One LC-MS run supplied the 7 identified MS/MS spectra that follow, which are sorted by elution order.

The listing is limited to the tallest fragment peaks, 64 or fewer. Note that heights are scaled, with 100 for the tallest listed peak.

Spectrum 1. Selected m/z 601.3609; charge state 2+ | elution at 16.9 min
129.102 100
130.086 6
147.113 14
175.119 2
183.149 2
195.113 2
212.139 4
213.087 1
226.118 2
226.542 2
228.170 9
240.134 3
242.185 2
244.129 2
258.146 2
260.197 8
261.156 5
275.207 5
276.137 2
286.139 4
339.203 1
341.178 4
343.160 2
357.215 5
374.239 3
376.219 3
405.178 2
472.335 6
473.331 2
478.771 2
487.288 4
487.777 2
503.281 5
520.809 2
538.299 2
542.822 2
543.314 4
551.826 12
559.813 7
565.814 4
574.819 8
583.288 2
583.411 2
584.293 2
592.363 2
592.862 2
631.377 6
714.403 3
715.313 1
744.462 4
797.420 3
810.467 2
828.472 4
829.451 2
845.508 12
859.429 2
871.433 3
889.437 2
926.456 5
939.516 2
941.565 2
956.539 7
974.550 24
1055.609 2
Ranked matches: {"VKETIKELNK": 0.99}
Formula: C53H96N14O17 | Error: -0.4 ppm | Matched intensity: 65% | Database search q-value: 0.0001
Peaks accounted for:
* 147.113 = y(1)
* 261.156 = y(2)
* 374.239 = y(3)
* 503.281 = y(4)
* 631.377 = y(5)
* 744.462 = y(6)
* 845.508 = y(7)
* 974.550 = y(8)
* 487.777 = y(8)^2+
* 551.826 = y(9)^2+
* 228.170 = b(2)
* 357.215 = b(3)
* 941.565 = b(8)
* 1055.609 = b(9)
* 129.102 = y(1)-H2O
* 130.086 = y(1)-NH3
* 244.129 = y(2)-NH3
* 956.539 = y(8)-H2O
* 478.771 = y(8)-H2O^2+
* 542.822 = y(9)-H2O^2+
* 543.314 = y(9)-NH3^2+
* 339.203 = b(3)-H2O
* 810.467 = b(7)-H2O

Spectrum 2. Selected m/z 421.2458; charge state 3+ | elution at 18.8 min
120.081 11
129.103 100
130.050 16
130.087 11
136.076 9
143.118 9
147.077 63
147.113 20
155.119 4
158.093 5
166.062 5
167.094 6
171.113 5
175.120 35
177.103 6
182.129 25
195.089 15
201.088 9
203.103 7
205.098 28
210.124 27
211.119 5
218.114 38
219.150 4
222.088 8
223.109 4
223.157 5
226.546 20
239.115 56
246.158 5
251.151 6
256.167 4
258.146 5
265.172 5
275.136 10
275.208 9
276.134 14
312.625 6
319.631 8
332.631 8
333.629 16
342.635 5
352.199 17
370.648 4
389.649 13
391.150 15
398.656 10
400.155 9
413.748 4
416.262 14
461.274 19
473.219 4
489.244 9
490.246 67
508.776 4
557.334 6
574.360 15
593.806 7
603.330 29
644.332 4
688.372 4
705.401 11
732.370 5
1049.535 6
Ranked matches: {"VKETVMLGEKK": 0.90}
Formula: C55H100N14O17S | Error: +3.5 ppm | Matched intensity: 21% | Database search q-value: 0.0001
Peaks accounted for:
* 147.113 = y(1)
* 275.208 = y(2)
* 461.274 = y(4)
* 574.360 = y(5)
* 705.401 = y(6)
* 557.334 = b(5)
* 688.372 = b(6)
* 129.103 = y(1)-H2O
* 130.087 = y(1)-NH3
* 508.776 = y(9)-H2O^2+

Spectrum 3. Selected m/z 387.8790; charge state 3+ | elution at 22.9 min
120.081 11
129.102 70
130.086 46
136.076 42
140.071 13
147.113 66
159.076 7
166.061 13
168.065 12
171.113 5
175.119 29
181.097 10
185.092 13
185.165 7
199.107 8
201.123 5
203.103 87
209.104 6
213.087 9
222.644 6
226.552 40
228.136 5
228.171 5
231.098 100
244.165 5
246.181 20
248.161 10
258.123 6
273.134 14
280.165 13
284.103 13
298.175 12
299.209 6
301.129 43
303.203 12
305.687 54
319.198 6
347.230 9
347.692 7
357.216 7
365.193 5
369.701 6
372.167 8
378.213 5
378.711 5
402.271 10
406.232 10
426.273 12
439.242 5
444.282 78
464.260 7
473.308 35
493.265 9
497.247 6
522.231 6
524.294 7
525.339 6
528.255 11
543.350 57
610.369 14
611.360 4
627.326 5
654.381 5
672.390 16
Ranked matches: {"NGIRDLSSATK": 0.90}
Formula: C47H84N16O18 | Error: +0.2 ppm | Matched intensity: 20% | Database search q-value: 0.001
Peaks accounted for:
* 147.113 = y(1)
* 248.161 = y(2)
* 319.198 = y(3)
* 406.232 = y(4)
* 493.265 = y(5)
* 439.242 = y(8)^2+
* 524.294 = y(10)^2+
* 378.711 = b(7)^2+
* 129.102 = y(1)-H2O
* 130.086 = y(1)-NH3
* 369.701 = b(7)-H2O^2+

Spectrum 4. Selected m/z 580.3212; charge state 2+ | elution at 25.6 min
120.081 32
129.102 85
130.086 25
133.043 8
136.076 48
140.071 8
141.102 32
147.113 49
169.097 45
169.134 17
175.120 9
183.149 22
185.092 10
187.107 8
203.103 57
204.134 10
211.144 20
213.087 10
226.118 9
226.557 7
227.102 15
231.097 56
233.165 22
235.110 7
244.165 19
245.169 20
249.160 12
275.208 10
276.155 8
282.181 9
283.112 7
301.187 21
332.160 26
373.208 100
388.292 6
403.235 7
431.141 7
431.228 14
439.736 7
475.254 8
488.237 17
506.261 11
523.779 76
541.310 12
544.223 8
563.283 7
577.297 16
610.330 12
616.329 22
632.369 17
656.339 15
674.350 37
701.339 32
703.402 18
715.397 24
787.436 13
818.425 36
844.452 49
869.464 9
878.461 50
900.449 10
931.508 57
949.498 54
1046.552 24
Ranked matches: {"IPAYVKDPEK": 0.99}
Formula: C54H86N12O16 | Error: -0.5 ppm | Matched intensity: 49% | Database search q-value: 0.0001
Peaks accounted for:
* 147.113 = y(1)
* 276.155 = y(2)
* 373.208 = y(3)
* 488.237 = y(4)
* 616.329 = y(5)
* 715.397 = y(6)
* 878.461 = y(7)
* 439.736 = y(7)^2+
* 949.498 = y(8)
* 475.254 = y(8)^2+
* 1046.552 = y(9)
* 523.779 = y(9)^2+
* 211.144 = b(2)
* 282.181 = b(3)
* 787.436 = b(7)
* 129.102 = y(1)-H2O
* 130.086 = y(1)-NH3
* 183.149 = a(2)
* 332.160 = internal PAY
* 431.228 = internal PAYV
* 506.261 = internal YVKD
* 674.350 = internal PAYVKD
* 136.076 = Imm-Y

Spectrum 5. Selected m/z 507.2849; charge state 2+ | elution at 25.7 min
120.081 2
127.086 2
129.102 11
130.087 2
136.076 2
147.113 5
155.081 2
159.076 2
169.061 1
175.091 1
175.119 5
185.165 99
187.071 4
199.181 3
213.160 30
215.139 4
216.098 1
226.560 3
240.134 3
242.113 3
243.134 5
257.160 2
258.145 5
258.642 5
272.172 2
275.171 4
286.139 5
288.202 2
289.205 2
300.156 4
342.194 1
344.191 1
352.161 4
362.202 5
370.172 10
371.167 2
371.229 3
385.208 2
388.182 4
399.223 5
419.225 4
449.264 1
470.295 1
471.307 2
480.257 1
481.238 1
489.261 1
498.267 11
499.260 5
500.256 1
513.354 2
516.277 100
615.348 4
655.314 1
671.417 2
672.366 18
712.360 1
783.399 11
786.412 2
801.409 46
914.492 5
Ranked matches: {"VIEGVPGSQK": 0.99}
Formula: C44H76N12O15 | Error: -0.1 ppm | Matched intensity: 87% | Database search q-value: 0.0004
Peaks accounted for:
* 147.113 = y(1)
* 275.171 = y(2)
* 362.202 = y(3)
* 419.225 = y(4)
* 516.277 = y(5)
* 258.642 = y(5)^2+
* 615.348 = y(6)
* 672.366 = y(7)
* 801.409 = y(8)
* 914.492 = y(9)
* 213.160 = b(2)
* 399.223 = b(4)
* 129.102 = y(1)-H2O
* 130.087 = y(1)-NH3
* 257.160 = y(2)-H2O
* 258.145 = y(2)-NH3
* 344.191 = y(3)-H2O
* 498.267 = y(5)-H2O
* 783.399 = y(8)-H2O
* 185.165 = a(2)
* 371.229 = a(4)
* 127.086 = internal PG-CO
* 155.081 = internal PG
* 159.076 = internal EG-CO
* 169.061 = internal EG-H2O
* 187.071 = internal EG
* 215.139 = internal IE-CO
* 216.098 = internal SQ
* 242.113 = internal PGS
* 243.134 = internal IE
* 286.139 = internal EGV
* 300.156 = internal IEG
* 370.172 = internal PGSQ

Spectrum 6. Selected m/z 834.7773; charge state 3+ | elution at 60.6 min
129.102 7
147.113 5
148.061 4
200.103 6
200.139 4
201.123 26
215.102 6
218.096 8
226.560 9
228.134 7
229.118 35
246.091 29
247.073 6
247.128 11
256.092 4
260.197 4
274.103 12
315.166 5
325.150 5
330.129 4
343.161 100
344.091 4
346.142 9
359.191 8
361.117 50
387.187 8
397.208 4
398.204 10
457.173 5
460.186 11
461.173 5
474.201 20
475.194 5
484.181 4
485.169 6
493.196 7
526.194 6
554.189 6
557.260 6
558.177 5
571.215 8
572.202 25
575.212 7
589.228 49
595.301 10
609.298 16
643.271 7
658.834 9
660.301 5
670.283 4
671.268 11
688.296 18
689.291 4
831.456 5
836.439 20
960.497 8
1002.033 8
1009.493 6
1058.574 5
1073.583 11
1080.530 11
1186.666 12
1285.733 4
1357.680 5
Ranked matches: {"ASDIIGHSLDAHVIIEAKNEELK": 0.99}
Formula: C109H180N30O37 | Error: -1.0 ppm | Matched intensity: 22% | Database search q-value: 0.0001
Peaks accounted for:
* 147.113 = y(1)
* 260.197 = y(2)
* 831.456 = y(7)
* 960.497 = y(8)
* 1073.583 = y(9)
* 1186.666 = y(10)
* 1285.733 = y(11)
* 1002.033 = y(18)^2+
* 1058.574 = y(19)^2+
* 274.103 = b(3)
* 387.187 = b(4)
* 1009.493 = b(10)
* 1080.530 = b(11)
* 609.298 = b(12)^2+
* 658.834 = b(13)^2+
* 836.439 = b(16)^2+
* 129.102 = y(1)-H2O
* 256.092 = b(3)-H2O
* 359.191 = a(4)

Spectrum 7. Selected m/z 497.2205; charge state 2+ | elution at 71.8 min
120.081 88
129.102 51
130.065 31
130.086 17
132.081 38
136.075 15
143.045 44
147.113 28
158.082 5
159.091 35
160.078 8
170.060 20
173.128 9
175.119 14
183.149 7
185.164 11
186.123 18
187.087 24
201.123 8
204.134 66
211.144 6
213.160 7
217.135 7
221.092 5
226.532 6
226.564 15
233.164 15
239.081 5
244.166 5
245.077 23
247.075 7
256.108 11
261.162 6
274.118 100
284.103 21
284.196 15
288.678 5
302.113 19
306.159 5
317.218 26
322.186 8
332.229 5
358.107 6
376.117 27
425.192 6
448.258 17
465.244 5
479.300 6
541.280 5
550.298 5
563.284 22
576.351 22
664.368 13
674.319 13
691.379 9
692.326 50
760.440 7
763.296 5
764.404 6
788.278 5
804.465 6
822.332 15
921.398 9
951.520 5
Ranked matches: {"DWEDMIGK": 0.99}
Formula: C43H64N10O15S | Error: -0.9 ppm | Matched intensity: 46% | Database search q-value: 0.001
Peaks accounted for:
* 147.113 = y(1)
* 204.134 = y(2)
* 317.218 = y(3)
* 448.258 = y(4)
* 563.284 = y(5)
* 692.326 = y(6)
* 302.113 = b(2)
* 129.102 = y(1)-H2O
* 130.086 = y(1)-NH3
* 186.123 = y(2)-H2O
* 674.319 = y(6)-H2O
* 284.103 = b(2)-H2O
* 274.118 = a(2)
* 358.107 = internal EDM-H2O
* 376.117 = internal EDM
* 159.091 = Imm-W

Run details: Sampled organism(s): Fervidobacterium pennivorans DSM 9078. Peptides were generated by digestion with trypsin. Measurements were performed with Orbitrap Exploris 480 as the instrument.